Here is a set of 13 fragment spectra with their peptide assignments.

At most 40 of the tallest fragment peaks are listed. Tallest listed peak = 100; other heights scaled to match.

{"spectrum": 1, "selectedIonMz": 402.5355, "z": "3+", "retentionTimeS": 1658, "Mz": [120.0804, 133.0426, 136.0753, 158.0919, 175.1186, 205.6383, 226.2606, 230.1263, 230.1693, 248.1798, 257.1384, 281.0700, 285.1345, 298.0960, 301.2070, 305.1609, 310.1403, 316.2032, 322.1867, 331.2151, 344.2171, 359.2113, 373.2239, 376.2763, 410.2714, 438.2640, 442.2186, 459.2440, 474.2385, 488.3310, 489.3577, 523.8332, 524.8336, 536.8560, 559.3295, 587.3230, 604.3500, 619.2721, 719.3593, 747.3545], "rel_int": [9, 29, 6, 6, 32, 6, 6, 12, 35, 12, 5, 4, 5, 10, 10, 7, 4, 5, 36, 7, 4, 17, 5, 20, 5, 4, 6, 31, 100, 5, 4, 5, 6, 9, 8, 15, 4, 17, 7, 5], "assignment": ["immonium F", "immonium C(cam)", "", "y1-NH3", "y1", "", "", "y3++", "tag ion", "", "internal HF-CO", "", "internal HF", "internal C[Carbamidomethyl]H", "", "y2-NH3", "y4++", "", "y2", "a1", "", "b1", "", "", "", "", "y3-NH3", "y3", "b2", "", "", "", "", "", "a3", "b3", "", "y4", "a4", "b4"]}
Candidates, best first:
1) [TMT6plex]-EDLC[Carbamidomethyl]HFR | firm
Intensity explained: 77% | Bonds covered: 6 of 6 | From protein: RB1-inducible coiled-coil protein 1 (RB1CC1, Q8TDY2) | Position in protein: 817-823 | Observed mass: 1204.585 Da

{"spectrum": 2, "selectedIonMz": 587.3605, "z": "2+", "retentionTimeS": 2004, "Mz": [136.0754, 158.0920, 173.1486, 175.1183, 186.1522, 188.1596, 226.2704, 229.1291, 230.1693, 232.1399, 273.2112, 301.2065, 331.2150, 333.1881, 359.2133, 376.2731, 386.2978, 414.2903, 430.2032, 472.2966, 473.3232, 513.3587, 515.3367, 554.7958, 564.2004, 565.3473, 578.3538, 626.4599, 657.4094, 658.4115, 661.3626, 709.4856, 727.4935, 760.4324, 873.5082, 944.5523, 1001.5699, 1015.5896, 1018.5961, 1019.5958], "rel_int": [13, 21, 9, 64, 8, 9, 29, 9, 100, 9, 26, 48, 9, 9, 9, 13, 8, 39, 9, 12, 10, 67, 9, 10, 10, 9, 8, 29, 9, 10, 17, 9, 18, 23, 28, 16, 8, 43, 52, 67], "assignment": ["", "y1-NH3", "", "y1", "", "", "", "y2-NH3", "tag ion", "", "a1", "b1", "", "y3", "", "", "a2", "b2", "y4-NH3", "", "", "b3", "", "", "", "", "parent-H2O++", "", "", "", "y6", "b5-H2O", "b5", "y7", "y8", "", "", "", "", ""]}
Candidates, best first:
1) [TMT6plex]-ALVITNSAR | firm
Intensity explained: 55% | Bonds covered: 6 of 8 | From protein: Multidrug resistance-associated protein 1 (ABCC1, P33527) | Position in protein: 407-415 | Observed mass: 1172.706 Da

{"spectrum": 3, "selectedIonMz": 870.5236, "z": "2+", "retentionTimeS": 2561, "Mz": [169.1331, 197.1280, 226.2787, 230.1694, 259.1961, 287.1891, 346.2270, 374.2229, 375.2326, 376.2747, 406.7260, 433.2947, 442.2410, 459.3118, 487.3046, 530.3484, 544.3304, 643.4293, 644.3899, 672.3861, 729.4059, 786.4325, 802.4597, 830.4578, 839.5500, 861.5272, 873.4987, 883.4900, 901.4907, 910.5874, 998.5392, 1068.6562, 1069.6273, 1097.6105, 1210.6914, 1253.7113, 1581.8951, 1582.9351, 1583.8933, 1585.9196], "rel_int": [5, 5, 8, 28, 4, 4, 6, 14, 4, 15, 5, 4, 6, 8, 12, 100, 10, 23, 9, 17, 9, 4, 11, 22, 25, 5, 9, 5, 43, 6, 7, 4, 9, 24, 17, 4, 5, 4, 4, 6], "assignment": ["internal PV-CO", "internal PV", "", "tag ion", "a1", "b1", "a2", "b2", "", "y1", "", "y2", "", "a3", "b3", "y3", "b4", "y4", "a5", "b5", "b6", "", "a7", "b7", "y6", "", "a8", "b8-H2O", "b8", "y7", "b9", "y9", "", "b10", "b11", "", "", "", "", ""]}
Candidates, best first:
1) [TMT6plex]-GSLGQGTAPVLPGK[TMT6plex] | firm
Intensity explained: 87% | Bonds covered: 13 of 13 | From protein: Treacle protein (TCOF1, Q13428) | Position in protein: 733-746 | Observed mass: 1739.033 Da

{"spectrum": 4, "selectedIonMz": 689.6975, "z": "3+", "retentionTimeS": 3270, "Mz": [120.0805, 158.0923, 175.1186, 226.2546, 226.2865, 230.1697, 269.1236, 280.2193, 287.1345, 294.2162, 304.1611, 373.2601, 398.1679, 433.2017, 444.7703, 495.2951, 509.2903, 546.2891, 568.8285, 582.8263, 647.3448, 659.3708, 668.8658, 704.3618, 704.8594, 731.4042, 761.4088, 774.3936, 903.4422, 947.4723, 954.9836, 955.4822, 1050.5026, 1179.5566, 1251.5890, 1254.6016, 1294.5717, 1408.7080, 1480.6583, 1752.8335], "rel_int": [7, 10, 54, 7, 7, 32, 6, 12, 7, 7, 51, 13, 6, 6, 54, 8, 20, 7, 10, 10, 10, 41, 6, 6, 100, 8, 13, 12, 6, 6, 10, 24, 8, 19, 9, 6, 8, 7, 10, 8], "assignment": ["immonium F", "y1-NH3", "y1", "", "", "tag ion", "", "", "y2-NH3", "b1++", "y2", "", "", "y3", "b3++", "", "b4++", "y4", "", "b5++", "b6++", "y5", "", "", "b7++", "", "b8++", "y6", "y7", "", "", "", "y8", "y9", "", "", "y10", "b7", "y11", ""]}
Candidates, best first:
1) [TMT6plex]-K[TMT6plex]WDEFEDILEER | firm
Intensity explained: 77% | Bonds covered: 11 of 11 | From protein: Dihydroxyacetone phosphate acyltransferase (GNPAT, O15228) | Position in protein: 31-42 | Observed mass: 2066.071 Da

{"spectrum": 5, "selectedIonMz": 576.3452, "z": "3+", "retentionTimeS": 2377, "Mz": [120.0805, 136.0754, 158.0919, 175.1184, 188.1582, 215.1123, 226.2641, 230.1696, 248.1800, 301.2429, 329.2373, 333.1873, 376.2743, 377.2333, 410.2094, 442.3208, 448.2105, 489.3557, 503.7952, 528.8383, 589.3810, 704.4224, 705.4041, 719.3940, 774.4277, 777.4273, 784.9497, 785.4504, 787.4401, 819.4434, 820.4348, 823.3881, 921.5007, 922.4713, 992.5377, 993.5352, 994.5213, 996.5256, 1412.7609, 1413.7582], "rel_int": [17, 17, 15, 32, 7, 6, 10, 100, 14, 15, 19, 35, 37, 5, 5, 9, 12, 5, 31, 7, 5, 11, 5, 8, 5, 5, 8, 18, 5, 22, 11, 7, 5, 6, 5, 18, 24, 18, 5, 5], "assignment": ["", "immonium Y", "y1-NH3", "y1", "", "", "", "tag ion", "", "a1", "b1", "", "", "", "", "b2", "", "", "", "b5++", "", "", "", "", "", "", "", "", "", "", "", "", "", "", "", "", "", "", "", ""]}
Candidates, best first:
1) [TMT6plex]-VLK[TMT6plex]EQYLGYR | good
Intensity explained: 36% | Bonds covered: 4 of 9 | From protein: Nucleoporin p58/p45 (NUP58, Q9BVL2) | Position in protein: 412-421 | Observed mass: 1726.014 Da

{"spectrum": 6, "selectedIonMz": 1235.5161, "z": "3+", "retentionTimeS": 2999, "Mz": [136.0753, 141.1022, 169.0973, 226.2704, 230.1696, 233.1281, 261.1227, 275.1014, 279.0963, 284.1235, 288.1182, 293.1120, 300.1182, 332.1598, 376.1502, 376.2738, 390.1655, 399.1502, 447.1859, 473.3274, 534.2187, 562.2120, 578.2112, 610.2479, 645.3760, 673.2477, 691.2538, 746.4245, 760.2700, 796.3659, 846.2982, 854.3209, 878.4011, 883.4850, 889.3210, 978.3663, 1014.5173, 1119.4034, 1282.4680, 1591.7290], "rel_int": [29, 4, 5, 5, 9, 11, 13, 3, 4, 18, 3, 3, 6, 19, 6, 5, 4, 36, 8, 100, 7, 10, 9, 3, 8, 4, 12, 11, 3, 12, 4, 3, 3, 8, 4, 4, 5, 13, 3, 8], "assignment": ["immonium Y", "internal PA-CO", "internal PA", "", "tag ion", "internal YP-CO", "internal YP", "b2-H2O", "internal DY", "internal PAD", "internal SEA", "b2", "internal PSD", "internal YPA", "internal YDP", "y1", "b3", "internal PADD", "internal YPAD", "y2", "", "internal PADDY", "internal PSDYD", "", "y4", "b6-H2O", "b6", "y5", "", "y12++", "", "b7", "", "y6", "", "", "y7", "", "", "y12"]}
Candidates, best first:
1) [Acetyl]-SYPADDYESEAAYDPYAYPSDYDMHTGDPK[TMT6plex] | good
Intensity explained: 89% | Bonds covered: 11 of 29 | From protein: Eukaryotic translation initiation factor 3 subunit L (EIF3L, Q9Y262) | Position in protein: 2-31 | Observed mass: 3703.526 Da

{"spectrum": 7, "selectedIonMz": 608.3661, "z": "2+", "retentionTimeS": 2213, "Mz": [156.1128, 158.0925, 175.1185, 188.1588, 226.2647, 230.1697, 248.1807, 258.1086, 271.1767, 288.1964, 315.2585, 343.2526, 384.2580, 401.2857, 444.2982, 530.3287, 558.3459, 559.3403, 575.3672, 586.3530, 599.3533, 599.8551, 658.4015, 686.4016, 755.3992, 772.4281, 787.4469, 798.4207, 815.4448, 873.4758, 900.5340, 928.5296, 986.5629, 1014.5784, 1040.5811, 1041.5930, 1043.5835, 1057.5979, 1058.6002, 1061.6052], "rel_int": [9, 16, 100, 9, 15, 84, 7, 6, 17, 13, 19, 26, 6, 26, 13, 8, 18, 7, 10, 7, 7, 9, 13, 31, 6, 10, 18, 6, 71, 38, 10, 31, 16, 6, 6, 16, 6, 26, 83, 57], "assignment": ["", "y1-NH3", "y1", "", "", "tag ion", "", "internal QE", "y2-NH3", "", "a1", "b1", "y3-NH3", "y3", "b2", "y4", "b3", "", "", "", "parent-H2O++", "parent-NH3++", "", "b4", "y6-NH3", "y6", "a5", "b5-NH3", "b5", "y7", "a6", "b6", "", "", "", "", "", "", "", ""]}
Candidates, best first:
1) [TMT6plex]-LTNQELLR | firm
Intensity explained: 65% | Bonds covered: 7 of 7 | From protein: Transmembrane protein 214 (TMEM214, Q6NUQ4) | Position in protein: 445-452 | Observed mass: 1214.718 Da

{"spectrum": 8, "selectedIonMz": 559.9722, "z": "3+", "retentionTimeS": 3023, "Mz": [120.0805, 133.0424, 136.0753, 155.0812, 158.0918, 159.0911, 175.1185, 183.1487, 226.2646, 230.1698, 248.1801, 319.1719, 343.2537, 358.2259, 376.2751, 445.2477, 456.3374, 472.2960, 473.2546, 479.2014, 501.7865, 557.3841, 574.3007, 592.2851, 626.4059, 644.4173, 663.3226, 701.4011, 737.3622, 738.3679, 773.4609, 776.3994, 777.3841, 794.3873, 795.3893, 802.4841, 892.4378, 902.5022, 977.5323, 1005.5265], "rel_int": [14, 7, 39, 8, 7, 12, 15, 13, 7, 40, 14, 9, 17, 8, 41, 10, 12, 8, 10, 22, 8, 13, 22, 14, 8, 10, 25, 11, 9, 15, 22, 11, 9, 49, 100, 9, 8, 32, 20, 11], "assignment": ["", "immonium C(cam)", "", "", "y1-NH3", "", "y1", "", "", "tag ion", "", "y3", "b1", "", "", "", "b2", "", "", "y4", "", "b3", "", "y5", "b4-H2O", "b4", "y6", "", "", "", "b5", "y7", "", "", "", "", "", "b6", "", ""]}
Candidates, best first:
1) [TMT6plex]-LLTSEELALC[Carbamidomethyl]GSR | firm
Intensity explained: 37% | Bonds covered: 11 of 12 | From protein: Insulin-like growth factor-binding protein 3 receptor (TMEM219, Q86XT9) | Position in protein: 192-204 | Observed mass: 1676.895 Da

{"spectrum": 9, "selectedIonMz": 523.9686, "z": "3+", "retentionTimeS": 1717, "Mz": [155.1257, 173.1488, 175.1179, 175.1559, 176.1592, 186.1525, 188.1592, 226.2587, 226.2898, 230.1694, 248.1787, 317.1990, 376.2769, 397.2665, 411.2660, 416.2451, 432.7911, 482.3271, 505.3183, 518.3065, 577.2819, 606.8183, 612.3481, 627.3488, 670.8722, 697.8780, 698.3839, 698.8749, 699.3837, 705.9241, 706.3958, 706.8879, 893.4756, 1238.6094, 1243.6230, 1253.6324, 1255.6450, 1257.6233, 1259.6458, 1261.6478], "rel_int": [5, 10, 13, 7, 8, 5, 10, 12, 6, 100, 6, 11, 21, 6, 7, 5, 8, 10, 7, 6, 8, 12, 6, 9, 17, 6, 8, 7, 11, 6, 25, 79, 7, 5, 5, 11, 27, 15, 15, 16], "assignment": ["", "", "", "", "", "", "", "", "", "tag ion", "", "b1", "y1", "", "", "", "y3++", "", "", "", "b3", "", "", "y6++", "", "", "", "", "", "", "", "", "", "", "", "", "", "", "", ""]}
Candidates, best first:
1) [TMT6plex]-SMEEMK[TMT6plex]K[TMT6plex] | good
Intensity explained: 28% | Bonds covered: 4 of 6 | From protein: Centromere protein F (CENPF, P49454) | Position in protein: 480-486 | Observed mass: 1568.884 Da

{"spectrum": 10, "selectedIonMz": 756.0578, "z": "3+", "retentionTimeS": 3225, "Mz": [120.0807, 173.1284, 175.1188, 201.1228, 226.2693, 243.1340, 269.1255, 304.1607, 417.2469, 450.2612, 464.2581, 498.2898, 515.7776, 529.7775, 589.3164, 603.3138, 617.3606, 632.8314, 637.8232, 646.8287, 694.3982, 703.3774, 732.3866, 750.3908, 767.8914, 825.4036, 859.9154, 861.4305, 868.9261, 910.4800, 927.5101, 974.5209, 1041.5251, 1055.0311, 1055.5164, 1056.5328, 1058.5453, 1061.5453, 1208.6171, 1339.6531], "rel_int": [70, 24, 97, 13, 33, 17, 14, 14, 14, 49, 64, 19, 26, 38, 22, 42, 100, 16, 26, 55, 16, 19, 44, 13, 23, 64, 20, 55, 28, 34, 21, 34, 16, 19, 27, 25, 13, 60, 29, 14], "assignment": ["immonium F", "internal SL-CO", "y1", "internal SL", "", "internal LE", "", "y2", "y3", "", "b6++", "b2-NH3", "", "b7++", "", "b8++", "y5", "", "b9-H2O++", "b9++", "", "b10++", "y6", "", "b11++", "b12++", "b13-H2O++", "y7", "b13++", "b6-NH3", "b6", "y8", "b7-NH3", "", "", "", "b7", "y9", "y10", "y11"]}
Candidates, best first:
1) [TMT6plex]-ERPVSEMFSLEDSIIER | firm
Intensity explained: 80% | Bonds covered: 11 of 16 | From protein: Tyrosine-protein phosphatase non-receptor type 14 (PTPN14, Q15678) | Position in protein: 827-843 | Observed mass: 2265.152 Da

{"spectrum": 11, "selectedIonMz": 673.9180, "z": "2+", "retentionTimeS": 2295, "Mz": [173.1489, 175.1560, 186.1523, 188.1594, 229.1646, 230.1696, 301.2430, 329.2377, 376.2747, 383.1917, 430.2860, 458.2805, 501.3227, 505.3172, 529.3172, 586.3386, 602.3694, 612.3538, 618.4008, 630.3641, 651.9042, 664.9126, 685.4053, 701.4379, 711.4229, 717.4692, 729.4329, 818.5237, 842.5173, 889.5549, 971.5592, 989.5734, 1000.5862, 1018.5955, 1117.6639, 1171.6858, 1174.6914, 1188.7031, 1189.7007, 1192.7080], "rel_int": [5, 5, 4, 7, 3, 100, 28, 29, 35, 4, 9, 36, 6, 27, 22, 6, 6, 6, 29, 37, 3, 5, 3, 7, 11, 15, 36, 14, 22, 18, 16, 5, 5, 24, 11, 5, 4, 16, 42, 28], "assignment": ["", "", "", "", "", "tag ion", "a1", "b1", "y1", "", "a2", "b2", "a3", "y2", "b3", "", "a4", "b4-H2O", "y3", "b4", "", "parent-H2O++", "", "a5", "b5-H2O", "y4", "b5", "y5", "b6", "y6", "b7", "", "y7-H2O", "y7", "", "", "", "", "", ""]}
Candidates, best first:
1) [TMT6plex]-VEATVIEK[TMT6plex] | firm
Intensity explained: 78% | Bonds covered: 7 of 7 | From protein: Large ribosomal subunit protein bL21m (MRPL21, Q7Z2W9) | Position in protein: 156-163 | Observed mass: 1345.821 Da

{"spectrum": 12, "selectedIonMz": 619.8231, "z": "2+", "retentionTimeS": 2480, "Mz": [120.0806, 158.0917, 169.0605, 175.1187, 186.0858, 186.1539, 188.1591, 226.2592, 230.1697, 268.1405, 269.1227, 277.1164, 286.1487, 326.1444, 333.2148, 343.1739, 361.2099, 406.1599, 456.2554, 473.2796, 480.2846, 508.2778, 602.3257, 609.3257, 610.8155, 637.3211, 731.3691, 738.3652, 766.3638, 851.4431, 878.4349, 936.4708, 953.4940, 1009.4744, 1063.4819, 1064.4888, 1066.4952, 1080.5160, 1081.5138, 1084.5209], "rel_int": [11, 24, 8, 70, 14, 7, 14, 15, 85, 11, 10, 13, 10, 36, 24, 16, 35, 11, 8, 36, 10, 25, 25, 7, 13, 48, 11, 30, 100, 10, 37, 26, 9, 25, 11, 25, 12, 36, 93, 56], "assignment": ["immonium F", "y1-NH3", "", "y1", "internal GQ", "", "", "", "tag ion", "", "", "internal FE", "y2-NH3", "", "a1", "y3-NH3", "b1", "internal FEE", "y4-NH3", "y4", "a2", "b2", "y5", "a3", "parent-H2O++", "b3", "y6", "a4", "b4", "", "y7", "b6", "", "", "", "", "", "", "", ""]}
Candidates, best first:
1) [TMT6plex]-MFEELGQR | firm
Intensity explained: 65% | Bonds covered: 6 of 7 | From protein: Heat shock protein 105 kDa (HSPH1, Q92598) | Position in protein: 715-722 | Observed mass: 1237.632 Da

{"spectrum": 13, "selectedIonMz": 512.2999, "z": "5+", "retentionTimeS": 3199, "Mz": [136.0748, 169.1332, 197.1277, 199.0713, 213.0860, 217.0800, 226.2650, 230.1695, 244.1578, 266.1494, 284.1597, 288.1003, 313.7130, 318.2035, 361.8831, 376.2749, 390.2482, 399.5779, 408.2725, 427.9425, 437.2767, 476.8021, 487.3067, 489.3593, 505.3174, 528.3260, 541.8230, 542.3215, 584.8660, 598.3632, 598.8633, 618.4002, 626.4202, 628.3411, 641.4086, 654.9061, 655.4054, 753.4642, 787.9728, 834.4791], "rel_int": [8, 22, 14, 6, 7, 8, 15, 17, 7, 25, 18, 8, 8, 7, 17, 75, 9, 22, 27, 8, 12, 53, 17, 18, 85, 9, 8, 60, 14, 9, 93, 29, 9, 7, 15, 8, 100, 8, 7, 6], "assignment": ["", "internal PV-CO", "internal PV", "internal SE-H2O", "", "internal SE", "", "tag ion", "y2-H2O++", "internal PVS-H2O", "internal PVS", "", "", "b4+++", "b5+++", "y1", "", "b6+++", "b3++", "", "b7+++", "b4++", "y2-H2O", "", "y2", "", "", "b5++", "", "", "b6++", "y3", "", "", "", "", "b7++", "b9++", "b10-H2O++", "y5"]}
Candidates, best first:
1) [TMT6plex]-LK[TMT6plex]DHMLIPVSMSELEK[TMT6plex] | firm
Intensity explained: 82% | Bonds covered: 10 of 15 | From protein: N(G),N(G)-dimethylarginine dimethylaminohydrolase 1 (DDAH1, O94760) | Position in protein: 252-267 | Observed mass: 2556.463 Da

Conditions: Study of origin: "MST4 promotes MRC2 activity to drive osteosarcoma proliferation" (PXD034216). The sample was obtained from Homo sapiens. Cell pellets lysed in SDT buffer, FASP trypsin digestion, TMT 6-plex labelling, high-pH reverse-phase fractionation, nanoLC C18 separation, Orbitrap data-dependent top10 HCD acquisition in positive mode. The sample: strain: SaOS-2; material: osteosarcoma cells; tmt mix: MST4 overexpression and empty vector control, three replicates each. Protein digestion was performed with trypsin. Fragment spectra were generated by HCD and measured on Orbitrap Fusion.